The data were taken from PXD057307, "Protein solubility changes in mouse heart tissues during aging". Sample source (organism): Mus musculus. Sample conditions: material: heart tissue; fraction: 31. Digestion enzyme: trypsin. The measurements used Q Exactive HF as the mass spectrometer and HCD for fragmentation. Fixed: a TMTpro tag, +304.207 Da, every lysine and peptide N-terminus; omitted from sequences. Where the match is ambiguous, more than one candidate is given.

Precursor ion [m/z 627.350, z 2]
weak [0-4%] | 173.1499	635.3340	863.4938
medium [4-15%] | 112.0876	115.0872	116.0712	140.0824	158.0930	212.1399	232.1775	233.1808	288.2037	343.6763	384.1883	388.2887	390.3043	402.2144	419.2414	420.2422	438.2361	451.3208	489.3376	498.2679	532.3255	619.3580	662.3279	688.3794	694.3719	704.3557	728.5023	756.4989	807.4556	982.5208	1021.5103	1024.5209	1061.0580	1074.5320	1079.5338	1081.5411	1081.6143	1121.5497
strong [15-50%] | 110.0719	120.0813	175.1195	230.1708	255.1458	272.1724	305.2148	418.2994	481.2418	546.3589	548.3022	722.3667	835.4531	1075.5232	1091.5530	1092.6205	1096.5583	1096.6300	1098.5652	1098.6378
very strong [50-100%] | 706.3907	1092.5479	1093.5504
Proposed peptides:
* GADSSIFPR	firm
Modified residues: only the fixed ones | Theoretical neutral mass: 1252.6736 Da | Share of listed intensity explained: 40% | Backbone bonds with an ion: 6 of 8 | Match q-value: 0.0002 | Residues whose order the peaks leave open: G1-D3
Peak identities:
mz,ion
112.0876,Imm-R-NH3
120.0813,Imm-F
158.0930,y1-NH3
175.1195,y1
255.1458,y2-NH3
272.1724,y2
305.2148,intact tag
402.2144,y3-NH3
419.2414,y3
532.3255,y4
548.3022,b3
619.3580,y5
635.3340,b4
688.3794,y6-H2O
694.3719,a5
704.3557,b5-H2O
706.3907,y6
722.3667,b5
807.4556,a6
835.4531,b6
982.5208,b7